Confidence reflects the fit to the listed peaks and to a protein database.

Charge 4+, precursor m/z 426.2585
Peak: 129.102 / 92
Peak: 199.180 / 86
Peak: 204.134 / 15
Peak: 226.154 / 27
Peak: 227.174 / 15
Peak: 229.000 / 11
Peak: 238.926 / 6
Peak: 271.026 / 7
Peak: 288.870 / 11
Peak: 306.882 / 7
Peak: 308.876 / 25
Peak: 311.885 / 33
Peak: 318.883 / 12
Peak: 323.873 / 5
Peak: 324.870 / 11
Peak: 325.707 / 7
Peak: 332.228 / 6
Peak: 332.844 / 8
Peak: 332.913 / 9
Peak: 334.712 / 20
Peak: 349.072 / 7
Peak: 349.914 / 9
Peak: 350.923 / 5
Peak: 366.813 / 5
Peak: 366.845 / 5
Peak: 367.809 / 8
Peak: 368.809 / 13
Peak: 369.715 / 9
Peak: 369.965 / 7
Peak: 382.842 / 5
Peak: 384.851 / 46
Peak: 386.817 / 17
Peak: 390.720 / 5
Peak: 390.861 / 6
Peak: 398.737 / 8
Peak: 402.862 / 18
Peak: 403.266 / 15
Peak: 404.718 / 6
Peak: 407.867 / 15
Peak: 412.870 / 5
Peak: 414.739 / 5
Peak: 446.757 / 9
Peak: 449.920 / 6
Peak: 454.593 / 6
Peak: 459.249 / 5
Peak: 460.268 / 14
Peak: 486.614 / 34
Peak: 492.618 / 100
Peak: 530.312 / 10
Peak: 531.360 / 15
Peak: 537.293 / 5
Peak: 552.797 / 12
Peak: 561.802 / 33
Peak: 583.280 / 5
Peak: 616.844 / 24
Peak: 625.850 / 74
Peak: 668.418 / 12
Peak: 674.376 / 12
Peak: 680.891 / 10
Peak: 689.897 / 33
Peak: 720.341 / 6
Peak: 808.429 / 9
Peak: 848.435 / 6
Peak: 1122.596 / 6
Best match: LLPKKTESHHKAKGK (confidence 99%)
Mods: none | Calculated monoisotopic mass: 1701.0050 Da | Precursor mass error: -0.0 ppm | Explained intensity: 60% | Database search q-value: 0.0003 | Observed mass: 1701.005 Da | Order not fixed by the main ion series: T6-E7, S8-H9, G14-K15
Peak labels: y2 (204.134), y3 (332.228), y4 (403.266), y5 (531.360), y6 (668.418), y6++ (334.712), y8++ (446.757), y10 (1122.596), y10++ (561.802), y11++ (625.850), y12++ (689.897), y12+++ (460.268), y13+++ (492.618), y13++++ (369.715), y14+++ (530.312), b2 (227.174), y1-H2O (129.102), y10-H2O++ (552.797), y11-H2O++ (616.844), y12-H2O++ (680.891), a2 (199.180), PK internal (226.154), y13++++ iso1 (369.965)

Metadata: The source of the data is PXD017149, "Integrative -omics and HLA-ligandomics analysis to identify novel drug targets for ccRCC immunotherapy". The analysed material came from Homo sapiens. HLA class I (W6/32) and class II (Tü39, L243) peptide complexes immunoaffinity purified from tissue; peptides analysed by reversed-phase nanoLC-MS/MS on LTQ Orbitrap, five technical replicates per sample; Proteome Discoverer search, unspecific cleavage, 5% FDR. The sample: material: tumor tissue; clinical group: clear cell renal cell carcinoma; extract: HLA class II peptides (Tü39 and L243 immunoprecipitation). These peptides were analyzed without prior protease digestion. Spectra from LTQ Orbitrap, fragmentation method HCD.